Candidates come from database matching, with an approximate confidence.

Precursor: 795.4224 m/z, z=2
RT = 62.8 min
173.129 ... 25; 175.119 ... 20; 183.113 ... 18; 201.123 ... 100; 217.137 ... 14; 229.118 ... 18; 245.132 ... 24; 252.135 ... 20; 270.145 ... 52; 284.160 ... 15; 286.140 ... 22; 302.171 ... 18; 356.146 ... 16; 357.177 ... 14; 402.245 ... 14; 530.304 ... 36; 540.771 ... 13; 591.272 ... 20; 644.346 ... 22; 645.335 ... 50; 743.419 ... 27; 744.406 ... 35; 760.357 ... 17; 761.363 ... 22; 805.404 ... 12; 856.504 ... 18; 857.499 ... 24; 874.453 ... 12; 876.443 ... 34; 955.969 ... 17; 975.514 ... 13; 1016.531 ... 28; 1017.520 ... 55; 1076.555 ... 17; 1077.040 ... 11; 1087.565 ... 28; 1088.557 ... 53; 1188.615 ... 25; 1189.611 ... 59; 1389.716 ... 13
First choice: VTSLTAC[Carbamidomethyl]LVN[Deamidated]QNLR - strong; alternatively VTSLTAC[Carbamidomethyl]LVNQ[Deamidated]NLR - very weak
These differ only in where the modification sits.
Mods: carbamidomethylation on C7 and deamidation on N10
Formula: C66H116N20O23S
Calculated monoisotopic mass: 1588.8243 Da
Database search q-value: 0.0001
Protein: Thy-1 membrane glycoprotein (Thy1, P01831)
Location: 22-35
Organism: Mus musculus
Neutral mass: 1588.830 Da
Order not shown by the fragments: V1-T2, S3-L4, N12-L13
Fragment assignments (first sequence):
mz,ion
175.119,y1
402.245,y3
530.304,y4
645.335,y5
744.406,y6
857.499,y7
1017.520,y8
1088.557,y9
1189.611,y10
1389.716,y12
201.123,b2
1188.615,b11
183.113,b2-H2O
270.145,b3-H2O
173.129,a2
284.160,TSL-H2O internal
302.171,TSL internal

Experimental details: The biological source of the sample is Mus musculus. Proteins were cut into peptides with trypsin. The peptide ions were fragmented by HCD; the mass spectrometer was Q Exactive.